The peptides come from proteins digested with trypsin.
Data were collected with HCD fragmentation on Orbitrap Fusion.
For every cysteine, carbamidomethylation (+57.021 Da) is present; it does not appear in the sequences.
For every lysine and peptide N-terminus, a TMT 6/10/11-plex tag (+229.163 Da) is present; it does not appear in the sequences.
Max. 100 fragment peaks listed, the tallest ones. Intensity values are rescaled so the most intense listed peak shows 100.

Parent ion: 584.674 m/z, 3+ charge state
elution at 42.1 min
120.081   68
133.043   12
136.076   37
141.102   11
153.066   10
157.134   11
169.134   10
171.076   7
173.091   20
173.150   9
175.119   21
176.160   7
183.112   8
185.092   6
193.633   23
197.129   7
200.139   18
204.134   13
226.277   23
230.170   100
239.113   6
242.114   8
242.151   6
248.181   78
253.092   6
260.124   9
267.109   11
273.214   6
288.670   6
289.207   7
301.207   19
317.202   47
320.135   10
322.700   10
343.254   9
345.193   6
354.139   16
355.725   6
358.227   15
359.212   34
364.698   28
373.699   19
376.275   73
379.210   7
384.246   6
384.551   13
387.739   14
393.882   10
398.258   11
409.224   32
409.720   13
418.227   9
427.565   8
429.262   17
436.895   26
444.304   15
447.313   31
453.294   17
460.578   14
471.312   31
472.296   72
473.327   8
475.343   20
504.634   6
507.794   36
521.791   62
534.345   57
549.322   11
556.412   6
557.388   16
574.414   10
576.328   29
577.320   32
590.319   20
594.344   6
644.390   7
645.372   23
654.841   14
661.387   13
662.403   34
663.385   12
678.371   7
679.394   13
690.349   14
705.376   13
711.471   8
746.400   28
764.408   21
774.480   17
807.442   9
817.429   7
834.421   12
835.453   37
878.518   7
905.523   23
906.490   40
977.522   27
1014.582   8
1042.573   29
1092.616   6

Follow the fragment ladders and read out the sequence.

Charge 3+ and m/z 584.674 put the neutral mass of the precursor at 1751.000 Da.

y ladder, starting at 19.018 for water plus a proton, read from the C-terminus:
y1 376.275: +357.257 = K(+229.16)
y2 447.313: +71.038 = A
y3 534.345: +87.032 = S
y4 662.403: +128.058 = Q
Intact peptide (MH+) less the final y ion: 1089.60 = a gap that this step does not resolve

For the b series, read from the N-terminus and start from a proton (1.007):
b1 358.227: +357.220 = Q with the terminal +229.16
b2 429.262: +71.035 = A
b3 576.328: +147.066 = F
b5 764.408: +188.080 = a gap (could be G + M, or S + T, in either order)
b6 835.453: +71.045 = A
b7 906.490: +71.037 = A
b8 977.522: +71.032 = A

From b 977.522, y 662.403 and the neutral mass: 113.09 = L/I

The steps fix QAF[gap 188.080]AAALQSAK, where a mass stands for residues that they leave open. Each L may be isoleucine.

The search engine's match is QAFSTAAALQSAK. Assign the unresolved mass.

ST accounts for the 188.080 gap (calc. 188.080).
The peptide's calculated mass is 1750.998 Da.

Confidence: 0.99
Peak annotations:
230.170: tag ion
376.275: y1
120.081: imm. F
534.345: y3
906.490: b7
835.453: b6
662.403: y4
447.313: y2
576.328: b3
746.400: b5-H2O
977.522: b8
645.372: y4-NH3
764.408: b5
429.262: b2
358.227: b1
322.700: y4-H2O 2+
260.124: int(STA)
242.114: int(STA-H2O)
644.390: y4-H2O
817.429: b6-H2O